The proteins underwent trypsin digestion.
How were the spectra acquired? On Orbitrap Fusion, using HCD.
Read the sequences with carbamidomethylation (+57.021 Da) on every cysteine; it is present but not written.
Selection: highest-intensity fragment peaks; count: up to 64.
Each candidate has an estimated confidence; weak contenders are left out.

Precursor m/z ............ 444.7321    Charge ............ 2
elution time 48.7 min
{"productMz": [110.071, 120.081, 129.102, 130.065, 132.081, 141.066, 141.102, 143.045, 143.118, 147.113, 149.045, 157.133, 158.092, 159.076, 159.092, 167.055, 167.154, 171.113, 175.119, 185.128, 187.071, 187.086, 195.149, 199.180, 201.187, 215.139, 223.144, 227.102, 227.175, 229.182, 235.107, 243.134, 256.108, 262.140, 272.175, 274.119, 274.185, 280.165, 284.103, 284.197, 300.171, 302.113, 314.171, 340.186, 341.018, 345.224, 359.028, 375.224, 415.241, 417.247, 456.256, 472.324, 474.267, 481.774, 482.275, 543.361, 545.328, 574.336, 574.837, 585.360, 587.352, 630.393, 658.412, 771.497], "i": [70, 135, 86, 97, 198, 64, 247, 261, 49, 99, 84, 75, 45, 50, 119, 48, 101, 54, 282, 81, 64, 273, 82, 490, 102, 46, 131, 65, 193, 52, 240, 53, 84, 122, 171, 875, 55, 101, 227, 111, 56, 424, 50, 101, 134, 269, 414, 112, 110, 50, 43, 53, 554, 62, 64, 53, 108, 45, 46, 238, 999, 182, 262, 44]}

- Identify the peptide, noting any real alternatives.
  DWLEAVR
Match probability: 99%

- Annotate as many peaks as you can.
  158.092 y1-NH3+, 159.092 imm W, 175.119 y1+, 274.119 a2+, 274.185 y2+, 284.103 b2-H2O+, 302.113 b2+, 314.171 internal LEA, 345.224 y3+, 456.256 y4-H2O+, 474.267 y4+, 587.352 y5+

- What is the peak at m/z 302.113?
  The m/z 302.113 peak is b2+, meaning the first 2 residues (DW), charge 1+.

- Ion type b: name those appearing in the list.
  b2.

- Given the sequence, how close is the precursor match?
  Theoretical m/z 444.7323; mass error -0.5 ppm.